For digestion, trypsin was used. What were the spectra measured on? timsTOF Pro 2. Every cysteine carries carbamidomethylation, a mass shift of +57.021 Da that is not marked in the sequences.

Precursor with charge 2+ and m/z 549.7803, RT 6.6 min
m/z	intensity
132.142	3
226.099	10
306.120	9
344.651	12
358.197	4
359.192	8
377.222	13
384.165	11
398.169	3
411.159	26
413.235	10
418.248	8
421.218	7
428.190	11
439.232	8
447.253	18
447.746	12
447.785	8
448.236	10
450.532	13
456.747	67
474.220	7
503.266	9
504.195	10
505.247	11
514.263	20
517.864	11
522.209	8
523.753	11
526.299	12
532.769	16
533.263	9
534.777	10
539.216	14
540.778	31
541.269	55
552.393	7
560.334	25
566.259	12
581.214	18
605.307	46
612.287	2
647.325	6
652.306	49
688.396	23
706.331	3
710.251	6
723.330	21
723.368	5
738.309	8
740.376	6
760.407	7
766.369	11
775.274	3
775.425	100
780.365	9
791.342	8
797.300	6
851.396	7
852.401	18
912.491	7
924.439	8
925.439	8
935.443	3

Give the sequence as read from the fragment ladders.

The precursor m/z of 549.7803 at charge 2+ translates to a neutral mass of 1097.546 Da.

In the y series, reading runs from the C-terminus and begins at water plus a proton (19.018):
y ion 447.253: +428.235 = a gap, not read here
y ion 560.334: +113.081 = L/I
y ion 688.396: +128.062 = Q
y ion 775.425: +87.029 = S
y ion 912.491: +137.066 = H
Step from the last y ion to MH+: 186.06 = perhaps W, or A + D, or E + G (order unknown)

b series read N-terminus first; origin at a proton (1.007):
b ion 411.159: +410.152 = a gap, not read here
b ion 539.216: +128.057 = Q
b ion 652.306: +113.090 = L/I
b ion 723.330: +71.024 = A
b ion 851.396: +128.066 = Q
Remaining mass between the last b ion and MH+ - H2O: 229.15 = perhaps K + T (order unknown)

That gives <gap 186.06>HSQLAQ<gap 229.15>; these steps do not settle the rest. Each L may be isoleucine.

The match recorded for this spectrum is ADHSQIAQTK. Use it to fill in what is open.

186.06 Da is AD, whose residues add up to 186.064.
229.15 Da is TK, whose residues add up to 229.143.
The peptide's calculated mass is 1097.547 Da.

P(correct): 0.99
Annotated peaks: 775.43 = y7, 456.75 = y8(2+), 541.27 = p-NH3(2+), 652.31 = b6, 540.78 = p-H2O(2+), 411.16 = b4, 560.33 = y5, 688.40 = y6, 723.33 = b7, 514.26 = y9(2+), 447.25 = y4, 539.22 = b5, 447.75 = y8-H2O(2+), 505.25 = y9-H2O(2+), 448.24 = y8-NH3(2+), 306.12 = b3-H2O, 359.19 = y3-NH3, 912.49 = y8, 851.40 = b8